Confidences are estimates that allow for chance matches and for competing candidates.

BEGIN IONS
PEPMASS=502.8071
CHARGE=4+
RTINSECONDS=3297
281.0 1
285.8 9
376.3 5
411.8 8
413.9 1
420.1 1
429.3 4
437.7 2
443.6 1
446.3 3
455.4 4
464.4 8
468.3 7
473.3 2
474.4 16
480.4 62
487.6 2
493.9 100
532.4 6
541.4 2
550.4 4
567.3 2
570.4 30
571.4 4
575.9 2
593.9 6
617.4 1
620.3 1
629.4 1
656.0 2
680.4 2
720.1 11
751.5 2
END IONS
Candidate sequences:
- [TMT6plex]-SSYIAASTAK[TMT6plex]PPK[TMT6plex] (prob. 0.99)
Molecular formula: C83[13C]12H157N18[15N]3O25
Calculated monoisotopic mass: 2007.1973 Da
Precursor error: +1.0 ppm
Source protein: tRNA (guanine(27)-N(2))-dimethyltransferase (TRMT1L, Q7Z2T5)
Protein's organism: Homo sapiens
Stretches of unproven order: S1-I4, T8-A9, P11-K13
Explained peaks:
y3 570.4
y3++ 285.8
y4++ 464.4
y6++ 550.4
y7++ 593.9
b4 680.4
b5 751.5
b6++ 411.8
b10++ 720.1
y9-H2O++ 656.0
b7-H2O++ 446.3
b9-H2O++ 532.4
y3 13C 571.4

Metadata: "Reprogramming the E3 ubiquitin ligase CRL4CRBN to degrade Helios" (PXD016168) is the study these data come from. Organism of origin: Homo sapiens. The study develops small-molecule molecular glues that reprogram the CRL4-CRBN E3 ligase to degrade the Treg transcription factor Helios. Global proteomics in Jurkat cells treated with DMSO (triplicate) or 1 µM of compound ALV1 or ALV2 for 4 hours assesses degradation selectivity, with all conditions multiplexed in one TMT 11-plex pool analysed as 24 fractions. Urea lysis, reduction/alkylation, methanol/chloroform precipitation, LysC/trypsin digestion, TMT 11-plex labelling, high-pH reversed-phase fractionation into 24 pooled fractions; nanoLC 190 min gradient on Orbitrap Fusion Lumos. The digest was prepared with trypsin. The spectra come from Orbitrap Fusion Lumos, and fragmentation was by CID. Fragment masses are of low resolution, good to about 0.5 m/z.